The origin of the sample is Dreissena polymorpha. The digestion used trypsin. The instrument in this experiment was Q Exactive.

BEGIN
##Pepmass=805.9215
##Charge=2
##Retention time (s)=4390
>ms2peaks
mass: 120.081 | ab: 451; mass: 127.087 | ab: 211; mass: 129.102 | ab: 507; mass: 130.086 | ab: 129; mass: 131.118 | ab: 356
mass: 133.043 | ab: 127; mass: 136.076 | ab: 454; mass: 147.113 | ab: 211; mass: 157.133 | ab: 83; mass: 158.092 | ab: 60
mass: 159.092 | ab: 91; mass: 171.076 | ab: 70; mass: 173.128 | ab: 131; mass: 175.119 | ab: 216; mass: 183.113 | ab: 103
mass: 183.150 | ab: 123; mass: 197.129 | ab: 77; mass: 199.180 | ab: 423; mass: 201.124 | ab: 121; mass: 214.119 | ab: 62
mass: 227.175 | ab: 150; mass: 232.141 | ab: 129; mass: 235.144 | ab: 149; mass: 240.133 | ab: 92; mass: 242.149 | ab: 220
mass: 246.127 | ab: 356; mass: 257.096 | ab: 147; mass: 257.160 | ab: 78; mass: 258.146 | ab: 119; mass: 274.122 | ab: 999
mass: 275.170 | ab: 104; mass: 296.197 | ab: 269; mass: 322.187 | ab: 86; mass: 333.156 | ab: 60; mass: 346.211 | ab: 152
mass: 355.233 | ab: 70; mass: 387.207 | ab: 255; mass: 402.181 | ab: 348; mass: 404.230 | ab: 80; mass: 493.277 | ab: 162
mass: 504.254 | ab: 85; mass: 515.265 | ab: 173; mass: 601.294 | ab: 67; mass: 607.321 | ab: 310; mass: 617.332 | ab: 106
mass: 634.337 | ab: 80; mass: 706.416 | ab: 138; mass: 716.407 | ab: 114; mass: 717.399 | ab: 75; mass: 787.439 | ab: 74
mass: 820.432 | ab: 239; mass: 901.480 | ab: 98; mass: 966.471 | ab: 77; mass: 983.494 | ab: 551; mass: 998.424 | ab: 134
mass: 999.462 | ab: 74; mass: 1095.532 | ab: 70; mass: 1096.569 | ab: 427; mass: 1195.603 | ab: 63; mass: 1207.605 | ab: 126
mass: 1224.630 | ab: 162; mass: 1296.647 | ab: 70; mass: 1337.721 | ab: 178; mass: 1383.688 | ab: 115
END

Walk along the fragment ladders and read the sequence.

The precursor appears at m/z 805.9215 with charge 2+; its neutral mass is 1609.828 Da.

The y series goes from the C-terminus, and its starting value is water plus a proton (19.018):
y1 147.113: +128.095 = K
y2 275.170: +128.057 = Q
y3 346.211: +71.041 = A
y4 493.277: +147.066 = F
y5 607.321: +114.044 = N
y7 820.432: +213.111 = a gap that could be G + R, or N + V
y8 983.494: +163.062 = Y
y9 1096.569: +113.075 = L/I
y10 1224.630: +128.061 = Q
y11 1337.721: +113.091 = L/I
Intact peptide (MH+) less the final y ion: 273.11 = a gap that could be C(+57.02) + L/I, or S + W

Take a proton (1.007) as the start and read the b series from the N-terminus:
b2 274.122: +273.115 = a gap that could be C(+57.02) + L/I, or S + W
b3 387.207: +113.085 = L/I
b4 515.265: +128.058 = Q

Sequence with mass gaps: [273.115]LQLY[213.111]NFAQK. L stands for leucine or isoleucine, which have the same mass.

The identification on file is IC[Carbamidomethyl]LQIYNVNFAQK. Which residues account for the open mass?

IC[Carbamidomethyl] weighs 273.115, for the gap of 273.115.
NV weighs 213.111, for the gap of 213.111.
The peptide's calculated mass is 1609.829 Da.

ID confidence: high
Fragment annotation: immonium F at 120.08 | y1-H2O at 129.10 | y1-NH3 at 130.09 | immonium C(cam) at 133.04 | immonium Y at 136.08 | y1 at 147.11 | internal NV at 214.12 | internal LQ at 242.15 | a2 at 246.13 | y2-H2O at 257.16 | y2-NH3 at 258.15 | b2 at 274.12 | y2 at 275.17 | internal NFA at 333.16 | y3 at 346.21 | internal LQI at 355.23 | b3 at 387.21 | internal C[Carbamidomethyl]LQ at 402.18 | y4 at 493.28 | b4 at 515.27 | y5 at 607.32 | y7 at 820.43 | y8-NH3 at 966.47 | y8 at 983.49 | y9 at 1096.57 | y10-NH3 at 1207.61 | y10 at 1224.63 | y11 at 1337.72